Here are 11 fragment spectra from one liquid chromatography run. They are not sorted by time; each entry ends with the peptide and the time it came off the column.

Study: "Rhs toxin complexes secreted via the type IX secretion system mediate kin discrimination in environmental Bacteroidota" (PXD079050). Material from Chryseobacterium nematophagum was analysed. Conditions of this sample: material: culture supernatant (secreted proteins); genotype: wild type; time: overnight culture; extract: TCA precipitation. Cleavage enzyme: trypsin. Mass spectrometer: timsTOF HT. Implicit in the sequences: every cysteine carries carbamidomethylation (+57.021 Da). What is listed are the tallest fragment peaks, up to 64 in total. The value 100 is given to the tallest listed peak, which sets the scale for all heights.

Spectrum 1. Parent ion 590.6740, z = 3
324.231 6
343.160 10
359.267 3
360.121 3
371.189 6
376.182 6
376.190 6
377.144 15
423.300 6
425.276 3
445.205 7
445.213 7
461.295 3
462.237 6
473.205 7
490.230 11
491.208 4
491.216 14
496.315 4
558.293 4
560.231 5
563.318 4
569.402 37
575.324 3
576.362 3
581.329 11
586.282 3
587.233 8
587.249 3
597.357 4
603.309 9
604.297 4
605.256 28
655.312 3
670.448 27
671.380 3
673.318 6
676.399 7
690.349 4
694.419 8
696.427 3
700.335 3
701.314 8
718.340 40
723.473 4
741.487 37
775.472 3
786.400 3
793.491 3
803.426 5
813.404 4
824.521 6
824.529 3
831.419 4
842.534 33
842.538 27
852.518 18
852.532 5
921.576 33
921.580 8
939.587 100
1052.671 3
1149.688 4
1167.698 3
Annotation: 359.267 y3 +IVK | 569.402 y5 +PL | 670.448 y6 +T | 741.487 y7 +A | 842.534 y8 +T | 939.587 y9 +P | 1052.671 y10 +I | 1167.698 y11 +D | 343.160 b3 +IND | 490.230 b4 +F | 603.309 b5 +L | 718.340 b6 +D | 831.419 b7 +I | 723.473 y7-H2O | 824.521 y8-H2O | 921.576 y9-H2O | 461.295 y9-H2O 2+ | 1149.688 y11-H2O | 473.205 b4-NH3 | 586.282 b5-NH3 | 700.335 b6-H2O | 701.314 b6-NH3 | 462.237 a4 | 690.349 a6 | 803.426 a7 | 324.231 internal PLI | 376.190 internal DFL | 377.144 internal NDF | 425.276 internal TPLI | 491.216 internal DFLD | 581.329 internal PTATPL
Matches:
  INDFLDIPTATPLIVK	0.99
Eluted at 58.6 min

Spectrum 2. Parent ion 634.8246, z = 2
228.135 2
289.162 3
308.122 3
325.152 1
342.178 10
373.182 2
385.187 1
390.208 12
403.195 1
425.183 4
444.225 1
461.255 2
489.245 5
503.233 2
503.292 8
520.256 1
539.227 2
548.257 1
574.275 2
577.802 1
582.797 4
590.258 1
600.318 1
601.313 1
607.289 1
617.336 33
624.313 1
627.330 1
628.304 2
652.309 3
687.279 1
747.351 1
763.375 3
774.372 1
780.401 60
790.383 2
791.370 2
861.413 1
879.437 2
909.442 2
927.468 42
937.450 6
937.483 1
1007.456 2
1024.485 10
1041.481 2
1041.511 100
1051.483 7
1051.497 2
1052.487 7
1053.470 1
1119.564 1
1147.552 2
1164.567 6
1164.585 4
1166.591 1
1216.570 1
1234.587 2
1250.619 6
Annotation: 289.162 y3 +GGR | 390.208 y4 +T | 503.292 y5 +I | 617.336 y6 +N | 780.401 y7 +Y | 927.468 y8 +F | 1041.511 y9 +N | 577.802 y10 2+ +I | 228.135 b2 +NI | 342.178 b3 +N | 489.245 b4 +F | 652.309 b5 +Y | 879.437 b7 +NI | 373.182 y4-NH3 | 763.375 y7-NH3 | 1024.485 y9-NH3 | 325.152 b3-NH3 | 624.313 a5 | 425.183 internal NFY | 539.227 internal NFYN
Matches:
  NINFYNITGGR	0.99
Eluted at 40.4 min

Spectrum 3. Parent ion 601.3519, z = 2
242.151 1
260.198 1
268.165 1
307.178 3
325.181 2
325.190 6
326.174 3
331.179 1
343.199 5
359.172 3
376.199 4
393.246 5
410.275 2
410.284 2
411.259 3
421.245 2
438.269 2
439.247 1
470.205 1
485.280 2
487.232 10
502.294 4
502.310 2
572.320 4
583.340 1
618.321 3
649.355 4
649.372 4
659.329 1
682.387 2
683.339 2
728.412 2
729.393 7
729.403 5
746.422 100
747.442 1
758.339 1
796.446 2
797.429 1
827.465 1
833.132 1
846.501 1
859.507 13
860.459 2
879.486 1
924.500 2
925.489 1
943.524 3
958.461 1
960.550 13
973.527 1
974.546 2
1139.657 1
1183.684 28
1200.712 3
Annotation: 260.198 y2 +LK | 649.372 y5 +FNQ | 325.190 y5 2+ | 746.422 y6 +P | 859.507 y7 +I | 960.550 y8 +T | 242.151 b2 +QL | 343.199 b3 +T | 729.393 y6-NH3 | 943.524 y8-NH3 | 326.174 b3-NH3 | 438.269 b4-H2O | 797.429 b7-NH3 | 924.500 b8-H2O | 925.489 b8-NH3 | 359.172 internal PFN | 487.232 internal PFNQ
Matches:
  QLTIPFNQLK	0.99
Eluted at 44.7 min

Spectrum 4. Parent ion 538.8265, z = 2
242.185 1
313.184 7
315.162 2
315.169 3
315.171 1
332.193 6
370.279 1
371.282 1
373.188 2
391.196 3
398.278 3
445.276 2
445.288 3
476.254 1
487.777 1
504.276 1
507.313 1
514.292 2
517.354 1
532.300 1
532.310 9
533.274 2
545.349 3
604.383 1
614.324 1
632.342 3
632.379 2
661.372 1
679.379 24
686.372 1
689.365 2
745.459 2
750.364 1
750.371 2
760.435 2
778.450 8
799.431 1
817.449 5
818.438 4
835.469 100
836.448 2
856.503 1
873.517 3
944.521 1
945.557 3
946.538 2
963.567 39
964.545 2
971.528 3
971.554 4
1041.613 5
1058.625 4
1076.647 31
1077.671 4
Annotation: 332.193 y3 +QGK | 445.276 y4 +L | 532.310 y5 +S | 679.379 y6 +F | 778.450 y7 +V | 835.469 y8 +G | 963.567 y9 +K | 242.185 b2 +LK | 398.278 b4 +GV | 545.349 b5 +F | 632.379 b6 +S | 745.459 b7 +L | 873.517 b8 +Q | 315.169 y3-NH3 | 514.292 y5-H2O | 661.372 y6-H2O | 760.435 y7-H2O | 817.449 y8-H2O | 818.438 y8-NH3 | 945.557 y9-H2O | 946.538 y9-NH3 | 856.503 b8-NH3 | 370.279 a4 | 517.354 a5 | 604.383 a6 | 1076.647 p | 391.196 internal GVFS | 476.254 internal FSLQ
Matches:
  LKGVFSLQGK	0.99
Eluted at 30.5 min

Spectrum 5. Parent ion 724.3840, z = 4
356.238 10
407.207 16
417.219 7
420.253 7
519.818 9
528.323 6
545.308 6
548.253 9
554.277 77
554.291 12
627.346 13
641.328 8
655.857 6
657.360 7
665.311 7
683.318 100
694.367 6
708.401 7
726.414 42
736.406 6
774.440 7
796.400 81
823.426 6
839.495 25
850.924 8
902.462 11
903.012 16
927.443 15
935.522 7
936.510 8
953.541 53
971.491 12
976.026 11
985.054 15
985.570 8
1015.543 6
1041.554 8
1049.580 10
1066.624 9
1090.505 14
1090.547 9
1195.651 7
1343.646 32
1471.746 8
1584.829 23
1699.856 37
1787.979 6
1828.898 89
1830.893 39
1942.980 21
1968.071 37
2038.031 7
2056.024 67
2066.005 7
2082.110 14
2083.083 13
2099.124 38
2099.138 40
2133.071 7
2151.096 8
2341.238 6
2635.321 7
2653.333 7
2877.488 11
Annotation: 407.207 y3 +TMR | 554.277 y4 +F | 683.318 y5 +E | 796.400 y6 +L | 927.443 y7 +M | 1090.505 y8 +Y | 1343.646 y11 +PGV | 1471.746 y12 +K | 1584.829 y13 +L | 1699.856 y14 +D | 1828.898 y15 +E | 971.491 y16 2+ +L | 2056.024 y17 +N | 2653.333 y23 | 627.346 b6 | 726.414 b7 +V | 839.495 b8 +L | 420.253 b8 2+ | 953.541 b9 +N | 1066.624 b10 +L | 655.857 b12 2+ +ED | 903.012 b17 2+ | 1968.071 b18 +Y | 2099.124 b19 +M | 2341.238 b21 +LE | 665.311 y5-H2O | 2038.031 y17-H2O | 2151.096 y18-H2O | 2635.321 y23-H2O | 708.401 b7-H2O | 935.522 b9-H2O | 936.510 b9-NH3 | 1787.979 b17-NH3 | 976.026 b18-NH3 2+ | 2082.110 b19-NH3 | 1041.554 b19-NH3 2+ | 548.253 internal PGVYM
Matches:
  IKNPSSVLNLEDLKPGVYMLEFTMR	0.99
Eluted at 60.0 min

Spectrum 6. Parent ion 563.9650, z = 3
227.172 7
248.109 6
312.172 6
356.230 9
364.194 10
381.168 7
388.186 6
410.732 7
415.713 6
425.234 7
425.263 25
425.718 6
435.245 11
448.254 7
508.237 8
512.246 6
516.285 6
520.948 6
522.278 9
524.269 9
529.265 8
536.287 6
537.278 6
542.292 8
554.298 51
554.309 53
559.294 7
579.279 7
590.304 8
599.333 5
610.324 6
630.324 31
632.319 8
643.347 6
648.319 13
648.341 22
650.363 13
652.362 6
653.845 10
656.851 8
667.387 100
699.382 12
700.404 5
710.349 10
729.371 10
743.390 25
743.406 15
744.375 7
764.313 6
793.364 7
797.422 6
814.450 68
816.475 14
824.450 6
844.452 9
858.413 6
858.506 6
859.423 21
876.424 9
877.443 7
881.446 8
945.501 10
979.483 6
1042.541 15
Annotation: 312.172 y2 +HR | 425.263 y3 +I | 554.309 y4 +E | 667.387 y5 +I | 814.450 y6 +F | 945.501 y7 +M | 1042.541 y8 +P | 699.382 y11 2+ +IKN | 520.948 y12 3+ +Y | 648.341 b5 | 876.424 b7 +PM | 512.246 b8 2+ +F | 536.287 y4-H2O | 537.278 y4-NH3 | 650.363 y5-NH3 | 797.422 y6-NH3 | 388.186 b3-H2O | 516.285 b4-H2O | 630.324 b5-H2O | 364.194 b6-H2O 2+ | 858.413 b7-H2O | 356.230 internal IKN
Matches:
  EYIKNPMFIEIHR	0.99
Eluted at 37.0 min

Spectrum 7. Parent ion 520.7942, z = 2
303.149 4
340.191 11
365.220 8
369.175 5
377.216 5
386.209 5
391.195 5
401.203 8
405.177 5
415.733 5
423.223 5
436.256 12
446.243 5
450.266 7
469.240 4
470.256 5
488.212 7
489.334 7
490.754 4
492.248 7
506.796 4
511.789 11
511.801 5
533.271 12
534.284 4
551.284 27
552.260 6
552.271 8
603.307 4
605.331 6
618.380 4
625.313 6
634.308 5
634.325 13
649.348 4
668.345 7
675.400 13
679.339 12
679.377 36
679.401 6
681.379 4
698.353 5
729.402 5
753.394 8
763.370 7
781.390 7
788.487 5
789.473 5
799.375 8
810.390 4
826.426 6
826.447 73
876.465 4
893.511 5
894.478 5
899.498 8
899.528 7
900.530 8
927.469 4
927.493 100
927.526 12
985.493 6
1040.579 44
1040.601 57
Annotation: 365.220 y3 +AFK | 436.256 y4 +A | 551.284 y5 +D | 679.377 y6 +K | 340.191 y6 2+ | 826.447 y7 +F | 927.493 y8 +T | 605.331 b5 | 894.478 b8 +AAF | 533.271 y5-H2O | 729.402 b7-H2O | 876.465 b8-H2O | 511.789 p-H2O 2+ | 1040.579 p | 377.216 internal TFK | 405.177 internal DAAF | 492.248 internal TFKD
Matches:
  ITFKDAAFK	0.99
Eluted at 30.1 min

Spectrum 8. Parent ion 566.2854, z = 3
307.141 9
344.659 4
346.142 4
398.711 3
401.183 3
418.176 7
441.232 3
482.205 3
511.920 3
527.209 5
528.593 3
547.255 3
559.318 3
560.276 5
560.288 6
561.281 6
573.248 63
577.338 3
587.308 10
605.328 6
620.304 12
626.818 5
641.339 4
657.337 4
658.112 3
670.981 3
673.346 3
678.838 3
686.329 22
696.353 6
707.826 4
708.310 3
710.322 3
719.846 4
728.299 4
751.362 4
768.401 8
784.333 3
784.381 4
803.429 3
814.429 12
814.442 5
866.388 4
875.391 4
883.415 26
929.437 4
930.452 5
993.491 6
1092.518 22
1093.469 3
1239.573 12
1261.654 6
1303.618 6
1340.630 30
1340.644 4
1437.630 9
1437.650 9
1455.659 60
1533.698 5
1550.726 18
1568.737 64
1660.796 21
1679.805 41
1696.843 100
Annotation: 307.141 y2 +CK | 573.248 y4 +HE | 686.329 y5 +I | 814.429 y6 +K | 929.437 y7 +D | 1092.518 y8 +Y | 1239.573 y9 +F | 620.304 y9 2+ | 1340.630 y10 +T | 1455.659 y11 +D | 1568.737 y12 +L | 605.328 b5 | 768.401 b6 +Y | 883.415 b7 +D | 1261.654 b10 +KIH | 1550.726 b12 +EC | 418.176 y3-H2O | 398.711 y6-H2O 2+ | 1437.650 y11-H2O | 441.232 b4-NH3 | 587.308 b5-H2O | 751.362 b6-NH3 | 866.388 b7-NH3 | 993.491 b8-H2O | 1533.698 b12-NH3 | 560.276 p-H2O 3+ | 1696.843 p | 527.209 internal DTFY
Matches:
  KLDTFYDKIHECK	0.99
Eluted at 27.2 min

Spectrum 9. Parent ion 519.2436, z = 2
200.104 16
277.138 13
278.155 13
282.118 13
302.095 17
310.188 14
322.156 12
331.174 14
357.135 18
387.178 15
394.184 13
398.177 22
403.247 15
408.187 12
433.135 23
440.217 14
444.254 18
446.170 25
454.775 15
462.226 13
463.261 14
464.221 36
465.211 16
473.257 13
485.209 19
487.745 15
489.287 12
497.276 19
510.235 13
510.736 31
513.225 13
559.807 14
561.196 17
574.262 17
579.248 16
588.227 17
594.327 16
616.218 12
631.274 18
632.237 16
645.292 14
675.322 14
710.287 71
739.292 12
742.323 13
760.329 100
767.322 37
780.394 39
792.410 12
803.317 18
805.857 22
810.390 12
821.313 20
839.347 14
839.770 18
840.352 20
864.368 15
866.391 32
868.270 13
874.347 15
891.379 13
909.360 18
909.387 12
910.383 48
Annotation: 278.155 y2 +MK | 464.221 y4 +AD | 579.248 y5 +D | 710.287 y6 +M | 909.387 y8 +AQ | 574.262 b5 | 760.329 b7 +AD | 891.379 b8 +M | 821.313 y7-NH3 | 310.188 b3-H2O | 742.323 b7-H2O | 874.347 b8-NH3 | 510.235 p-H2O 2+ | 510.736 p-NH3 2+ | 446.170 internal AQMD
Matches:
  KAQMDADMK	0.99
Eluted at 17.5 min

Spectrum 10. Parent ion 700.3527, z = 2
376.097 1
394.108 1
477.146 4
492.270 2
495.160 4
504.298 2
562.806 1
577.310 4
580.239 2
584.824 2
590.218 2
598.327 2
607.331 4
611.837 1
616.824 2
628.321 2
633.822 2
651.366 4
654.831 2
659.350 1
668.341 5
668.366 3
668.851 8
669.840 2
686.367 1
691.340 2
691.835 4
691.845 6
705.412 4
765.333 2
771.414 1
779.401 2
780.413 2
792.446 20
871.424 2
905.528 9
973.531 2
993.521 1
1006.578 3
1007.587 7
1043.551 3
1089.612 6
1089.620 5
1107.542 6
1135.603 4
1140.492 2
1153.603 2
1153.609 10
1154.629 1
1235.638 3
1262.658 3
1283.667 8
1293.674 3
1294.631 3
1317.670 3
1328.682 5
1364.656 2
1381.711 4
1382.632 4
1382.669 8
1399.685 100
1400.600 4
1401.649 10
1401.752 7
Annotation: 705.412 y6 | 792.446 y7 +S | 905.528 y8 +I | 1006.578 y9 +T | 1153.609 y10 +M[Oxidation] | 577.310 y10 2+ | 394.108 b3 +DMM[Oxidation] | 495.160 b4 +T | 1140.492 b10 | 1089.612 y10-CH4SO | 1135.603 y10-H2O | 633.822 y11-H2O 2+ | 376.097 b3-H2O | 477.146 b4-H2O | 668.341 p-CH4SO 2+ | 691.340 p-H2O 2+ | 691.835 p-NH3 2+ | 1399.685 p
Matches:
  DMM[Oxidation]TISSKETLK	0.90
Eluted at 25.2 min

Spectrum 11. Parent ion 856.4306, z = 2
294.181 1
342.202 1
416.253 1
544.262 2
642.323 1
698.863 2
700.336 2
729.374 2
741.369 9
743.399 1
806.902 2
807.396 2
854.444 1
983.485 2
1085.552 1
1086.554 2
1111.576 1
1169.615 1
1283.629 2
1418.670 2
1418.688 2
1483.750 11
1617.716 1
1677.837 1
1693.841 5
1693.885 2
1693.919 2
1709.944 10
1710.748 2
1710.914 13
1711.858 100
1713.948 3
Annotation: 294.181 y2 +FK | 741.369 y6 | 854.444 y7 +I | 983.485 y8 +E | 1111.576 y9 +K | 1283.629 y11 +DG | 642.323 y11 2+ | 698.863 y12 2+ +L | 1483.750 y13 +S | 806.902 y14 2+ +E | 544.262 b5 | 729.374 b7 +GK | 1085.552 b10 +EIN | 1418.688 b13 +FAD | 1711.858 p | 807.396 y14 2+ isotope
Matches:
  VESLDGKEINFADFK	0.99
Eluted at 40.8 min